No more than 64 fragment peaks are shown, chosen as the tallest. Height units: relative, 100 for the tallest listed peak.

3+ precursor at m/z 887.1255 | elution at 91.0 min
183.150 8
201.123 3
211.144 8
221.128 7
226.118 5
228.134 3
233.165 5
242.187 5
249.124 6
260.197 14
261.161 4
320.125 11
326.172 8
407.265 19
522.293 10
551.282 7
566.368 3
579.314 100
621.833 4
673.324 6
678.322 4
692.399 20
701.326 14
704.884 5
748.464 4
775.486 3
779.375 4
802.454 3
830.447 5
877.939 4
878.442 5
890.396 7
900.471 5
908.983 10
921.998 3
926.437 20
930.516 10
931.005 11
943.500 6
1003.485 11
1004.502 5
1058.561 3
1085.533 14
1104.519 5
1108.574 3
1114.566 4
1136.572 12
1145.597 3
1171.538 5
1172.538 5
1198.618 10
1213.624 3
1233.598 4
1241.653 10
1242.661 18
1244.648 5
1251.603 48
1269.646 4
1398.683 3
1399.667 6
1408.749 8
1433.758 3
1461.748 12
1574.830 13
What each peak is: 260.197 -> y2 +LK, 407.265 -> y3 +F, 522.293 -> y4 +D, 579.314 -> y5 +G, 692.399 -> y6 +I, 1085.533 -> y9 +KNC[Trioxidation], 1198.618 -> y10 +L, 1408.749 -> y12 +PL, 704.884 -> y12^2, 249.124 -> b2 +FT, 701.326 -> b6, 926.437 -> b8 +PQ, 1136.572 -> b10 +PI, 1251.603 -> b11 +D, 1461.748 -> b13 +PL, 1574.830 -> b14 +L, 908.983 -> b16^2 +KN, 242.187 -> y2-H2O, 1233.598 -> b11-H2O, 900.471 -> b16-NH3^2, 221.128 -> a2, 1108.574 -> a10, 183.150 -> int. PI-CO, 201.123 -> int. IS, 211.144 -> int. PI, 226.118 -> int. PQ, 233.165 -> int. FL-CO, 261.161 -> int. FL, 320.125 -> int. GDF, 326.172 -> int. PID, 551.282 -> int. PQPID, 566.368 -> int. PLLKN
Possible sequences:
1. FTISDHPQPIDPLLKNC[Trioxidation]IGDFLK | 65%
Precursor neutral mass: 2658.355 Da

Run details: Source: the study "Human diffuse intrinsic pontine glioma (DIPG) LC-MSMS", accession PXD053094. The sample was sourced from Homo sapiens. Sample details: material: anti-Flag immunoprecipitate from whole-cell lysate; extract: Flag affinity pull-down, SDS-PAGE gel bands. Digestion was done with trypsin. Fragmentation: HCD; instrument: Q Exactive HF.